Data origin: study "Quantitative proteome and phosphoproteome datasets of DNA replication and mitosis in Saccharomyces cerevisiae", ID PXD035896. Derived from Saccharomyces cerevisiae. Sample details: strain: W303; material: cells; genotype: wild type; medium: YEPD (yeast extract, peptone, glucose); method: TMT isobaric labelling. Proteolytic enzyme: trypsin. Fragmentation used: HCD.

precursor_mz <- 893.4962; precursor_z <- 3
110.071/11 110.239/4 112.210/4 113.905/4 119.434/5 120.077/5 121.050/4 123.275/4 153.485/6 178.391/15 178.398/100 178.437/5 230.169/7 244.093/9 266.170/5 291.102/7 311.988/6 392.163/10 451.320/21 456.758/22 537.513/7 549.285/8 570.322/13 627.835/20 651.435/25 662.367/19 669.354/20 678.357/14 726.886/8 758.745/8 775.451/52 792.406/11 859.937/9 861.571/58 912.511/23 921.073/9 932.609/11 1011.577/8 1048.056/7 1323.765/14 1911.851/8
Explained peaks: y1 = 451.320; y3 = 651.435; y5 = 861.571; y6 = 932.609; y9 = 1323.765; b2 = 549.285; b3 = 662.367; b4 = 775.451; b5 = 912.511; b5 2+ = 456.758; b6 = 1011.577; b7 2+ = 570.322; b8 2+ = 627.835; b9 2+ = 678.357; b10 2+ = 726.886; b11 2+ = 792.406; b9-H2O 2+ = 669.354; int. QD = 244.093; int. PMY = 392.163; imm. H = 110.071
Candidates, best first:
  [TMTpro]-DELLHVQDTPMYAPISLK[TMTpro] (confidence 99%)
Mods: a TMTpro tag on the N-terminus and a TMTpro tag on K18 | Intensity explained: 62% | Residues the ladder does not order: D1-E2, P14-I15, S16-L17